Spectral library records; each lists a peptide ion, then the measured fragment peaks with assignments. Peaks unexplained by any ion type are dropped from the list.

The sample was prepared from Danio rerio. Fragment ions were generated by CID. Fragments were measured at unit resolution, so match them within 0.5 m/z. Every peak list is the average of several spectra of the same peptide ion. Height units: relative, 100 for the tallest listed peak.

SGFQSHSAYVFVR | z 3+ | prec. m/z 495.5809
(274.20 : 20) <y2+>
(292.20 : 13) <b3+>
(401.80 : 9) <b8++>
(420.20 : 11) <b4+>
(421.40 : 100) <y3+ or y7++>
(448.00 : 40) <y11+++>
(483.20 : 35) <b9++>
(520.40 : 68) <y4+>
(521.40 : 23) <y4+ isotope>
(532.80 : 37) <b10++>
(533.40 : 48) <y9++>
(597.40 : 34) <y10++>
(644.40 : 9) <b6+>
(671.00 : 45) <y11++>
(683.40 : 44) <y5+>
(684.40 : 17) <y5+ isotope>
(699.40 : 16) <y12++>
(802.40 : 24) <b8+>
(803.40 : 12) <b8+ isotope>
(841.60 : 9) <y7+>
(965.40 : 14) <b9+>
Reliability: 99%

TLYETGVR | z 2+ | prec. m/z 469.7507
(215.00 : 18) <b2+>
(331.20 : 5) <y3+>
(378.20 : 4) <b3+>
(432.20 : 12) <y4+>
(433.20 : 1) <y4+ isotope>
(460.80 : 11) <precursor-H2O++>
(489.20 : 2) <b4-H2O+>
(507.20 : 2) <b4+>
(561.40 : 11) <y5+>
(562.40 : 3) <y5+ isotope>
(706.40 : 2) <y6-H2O+>
(724.40 : 100) <y6+>
(725.40 : 33) <y6+ isotope>
Reliability: 99%

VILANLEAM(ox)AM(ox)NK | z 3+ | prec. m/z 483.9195
(313.40 : 10) <y5++>
(326.00 : 5) <b3+>
(349.00 : 18) <y6++>
(377.00 : 14) <b7++>
(408.00 : 9) <y3+>
(470.20 : 7) <y8++>
(478.00 : 39) <precursor-H2O+++>
(479.00 : 18) <y4+>
(480.00 : 6) <y4+ isotope>
(511.00 : 8) <b5+>
(562.40 : 8) <y10++>
(607.20 : 6) <b6-NH3+>
(610.20 : 9) <y11-H2O++>
(619.00 : 100) <y11++>
(624.20 : 7) <b6+>
(626.00 : 16) <y5+>
(697.00 : 18) <y6+>
(753.20 : 9) <b7+>
Reliability: 99%

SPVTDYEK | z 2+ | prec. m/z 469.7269
(157.00 : 12) <a2+>
(185.00 : 13) <b2+>
(284.20 : 14) <b3+>
(367.20 : 5) <b4-H2O+>
(377.80 : 13) <y6++>
(385.20 : 6) <b4+>
(426.20 : 52) <y7++>
(439.20 : 22) <y3+>
(440.20 : 6) <y3+ isotope>
(460.80 : 48) <precursor-H2O++>
(482.20 : 5) <b5-H2O+>
(500.20 : 10) <b5+>
(554.40 : 25) <y4+>
(655.40 : 100) <y5+>
(656.40 : 35) <y5+ isotope>
(754.40 : 76) <y6+>
(755.40 : 31) <y6+ isotope>
(774.40 : 4) <b7-H2O+>
(792.40 : 4) <b7+>
Reliability: 99%

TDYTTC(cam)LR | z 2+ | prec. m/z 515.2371
(175.00 : 5) <y1+>
(189.00 : 6) <a2+>
(217.00 : 24) <b2+>
(288.20 : 10) <y2+>
(362.20 : 5) <b3-H2O+>
(380.00 : 16) <b3+>
(407.40 : 11) <y6++>
(448.40 : 18) <y3+>
(449.20 : 7) <y3+ isotope>
(463.20 : 12) <b4-H2O+>
(481.00 : 15) <b4+>
(506.00 : 100) <precursor-H2O++>
(549.40 : 40) <y4+>
(564.20 : 8) <b5-H2O+>
(650.40 : 48) <y5+>
(651.40 : 17) <y5+ isotope>
(795.40 : 6) <y6-H2O+>
(813.40 : 73) <y6+>
(814.40 : 35) <y6+ isotope>
(855.40 : 8) <b7+>
Reliability: 99%